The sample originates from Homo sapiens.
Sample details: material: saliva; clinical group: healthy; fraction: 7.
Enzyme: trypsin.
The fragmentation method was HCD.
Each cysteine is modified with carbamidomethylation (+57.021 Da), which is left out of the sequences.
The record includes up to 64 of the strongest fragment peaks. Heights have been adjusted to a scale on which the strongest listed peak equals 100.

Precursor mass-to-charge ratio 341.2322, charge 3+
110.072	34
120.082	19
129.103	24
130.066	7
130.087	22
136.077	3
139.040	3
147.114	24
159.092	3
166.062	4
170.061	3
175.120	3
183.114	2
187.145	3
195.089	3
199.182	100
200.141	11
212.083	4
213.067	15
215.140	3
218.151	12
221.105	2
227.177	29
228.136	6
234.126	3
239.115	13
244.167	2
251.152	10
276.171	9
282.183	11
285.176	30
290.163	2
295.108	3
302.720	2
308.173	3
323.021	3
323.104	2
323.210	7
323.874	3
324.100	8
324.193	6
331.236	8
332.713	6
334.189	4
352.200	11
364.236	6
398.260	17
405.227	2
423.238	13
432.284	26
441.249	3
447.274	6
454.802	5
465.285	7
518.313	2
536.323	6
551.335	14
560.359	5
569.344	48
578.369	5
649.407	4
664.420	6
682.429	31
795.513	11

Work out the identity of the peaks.
147.114 y1
218.151 y2
331.236 y3
432.284 y4
569.344 y5
285.176 y5^2+
682.429 y6
795.513 y7
398.260 y7^2+
454.802 y8^2+
227.177 b2
129.103 y1-H2O
130.087 y1-NH3
200.141 y2-H2O
551.335 y5-H2O
276.171 y5-H2O^2+
664.420 y6-H2O
332.713 y6-H2O^2+
199.182 a2
187.145 internal TL-CO
215.140 internal TL
221.105 internal HT-H2O
239.115 internal HT
251.152 internal IH
334.189 internal IHT-H2O
352.200 internal IHT
364.236 internal LIH
423.238 internal HTLA
465.285 internal LIHT
110.072 immonium H

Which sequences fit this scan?
IILIHTLAK [confident, 99%]

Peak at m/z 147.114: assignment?
The peak at m/z 147.114 comes from y1, that is, the last residue (K), charge 1+.

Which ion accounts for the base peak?
Peak at m/z 199.182, assigned a2: the first 2 residues (II), charge 1+, minus CO.